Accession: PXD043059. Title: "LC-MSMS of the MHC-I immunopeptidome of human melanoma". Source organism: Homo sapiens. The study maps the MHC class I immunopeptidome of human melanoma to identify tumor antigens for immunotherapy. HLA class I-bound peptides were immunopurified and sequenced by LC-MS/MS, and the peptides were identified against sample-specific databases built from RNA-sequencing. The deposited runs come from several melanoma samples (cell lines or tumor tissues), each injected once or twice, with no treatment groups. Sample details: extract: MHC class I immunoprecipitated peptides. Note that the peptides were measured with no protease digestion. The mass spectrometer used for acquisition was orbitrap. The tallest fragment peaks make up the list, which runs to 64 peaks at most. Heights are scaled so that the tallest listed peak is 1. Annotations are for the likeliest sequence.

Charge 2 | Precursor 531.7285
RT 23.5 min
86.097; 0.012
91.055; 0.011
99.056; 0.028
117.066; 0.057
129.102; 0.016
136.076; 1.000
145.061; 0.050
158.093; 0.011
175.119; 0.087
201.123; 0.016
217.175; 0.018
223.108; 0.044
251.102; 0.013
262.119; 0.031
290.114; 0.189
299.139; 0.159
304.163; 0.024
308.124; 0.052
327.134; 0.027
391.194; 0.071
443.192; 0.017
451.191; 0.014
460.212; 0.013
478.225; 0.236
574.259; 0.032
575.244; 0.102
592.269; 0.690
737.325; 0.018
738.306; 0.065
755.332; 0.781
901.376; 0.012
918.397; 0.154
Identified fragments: 117.066 -> a2+, 136.076 -> imm Y, 145.061 -> b2+, 158.093 -> y1-NH3+, 175.119 -> y1+, 223.108 -> internal SY-CO, 251.102 -> internal SY, 290.114 -> b3-H2O+, 299.139 -> internal YY-CO, 304.163 -> y2+, 308.124 -> b3+, 327.134 -> internal YY, 391.194 -> y3+, 451.191 -> y7-NH3++, 460.212 -> y4-H2O+, 478.225 -> y4+, 574.259 -> y5-H2O+, 575.244 -> y5-NH3+, 592.269 -> y5+, 737.325 -> y6-H2O+, 738.306 -> y6-NH3+, 755.332 -> y6+, 901.376 -> y7-NH3+, 918.397 -> y7+
Shortlist: {"GSYYNSSER": "99%"}
Molecular formula: C44H63N13O18
Calculated monoisotopic mass: 1061.4414 Da
Precursor mass error: +1.0 ppm
Intensity explained: 96%
Cleavages seen: 7 of 8
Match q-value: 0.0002
Protein match: E3 ubiquitin-protein ligase TRIM11 (TRIM11, Q96F44)
Position in protein: 384-392
Species: Homo sapiens
Precursor neutral mass: 1061.442 Da